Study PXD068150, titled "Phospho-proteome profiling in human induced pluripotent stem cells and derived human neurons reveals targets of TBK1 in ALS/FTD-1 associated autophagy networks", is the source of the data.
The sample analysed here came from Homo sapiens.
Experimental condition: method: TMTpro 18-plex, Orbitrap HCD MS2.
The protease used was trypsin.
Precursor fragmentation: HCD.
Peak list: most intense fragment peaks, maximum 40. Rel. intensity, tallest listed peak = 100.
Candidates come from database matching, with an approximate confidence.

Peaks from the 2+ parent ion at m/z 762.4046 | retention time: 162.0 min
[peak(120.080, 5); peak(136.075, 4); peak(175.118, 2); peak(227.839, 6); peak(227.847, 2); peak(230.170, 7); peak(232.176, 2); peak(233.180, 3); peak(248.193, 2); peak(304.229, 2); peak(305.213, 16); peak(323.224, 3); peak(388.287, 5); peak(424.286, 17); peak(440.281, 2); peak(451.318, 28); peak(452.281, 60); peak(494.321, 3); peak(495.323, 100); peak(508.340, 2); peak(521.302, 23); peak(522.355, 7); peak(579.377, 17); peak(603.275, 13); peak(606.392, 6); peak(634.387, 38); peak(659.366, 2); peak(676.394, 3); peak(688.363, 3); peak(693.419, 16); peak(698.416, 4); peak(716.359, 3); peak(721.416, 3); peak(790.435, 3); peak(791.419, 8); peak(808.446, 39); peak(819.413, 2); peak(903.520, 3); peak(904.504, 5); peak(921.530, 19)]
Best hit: [TMTpro]-FC[Trioxidation]LDNGAK[TMTpro], 90%
Mods: a TMTpro tag on the N-terminus, trioxidation on C2 and a TMTpro tag on K8
Elemental formula: C53[13C]14H108N12[15N]4O21S
Monoisotopic mass: 1522.7947 Da
Intensity explained: 54%
Bond coverage: 7 of 7
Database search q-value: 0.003
From protein: Phosphoglycerate kinase 1 (PGK1, P00558)
Residues: 49-56
Taxon: Homo sapiens
Observed mass: 1522.795 Da
Stretches of unproven order: none
Assignments: 120.080 [immonium F], 305.213 [intact tag], 424.286 [a(1)], 451.318 [y(1)], 452.281 [b(1)], 522.355 [y(2)], 579.377 [y(3)], 603.275 [b(2)], 676.394 [y(4)-NH3], 688.363 [a(3)], 693.419 [y(4)], 716.359 [b(3)], 790.435 [y(5)-H2O], 791.419 [y(5)-NH3], 808.446 [y(5)], 903.520 [y(6)-H2O], 904.504 [y(6)-NH3], 921.530 [y(6)]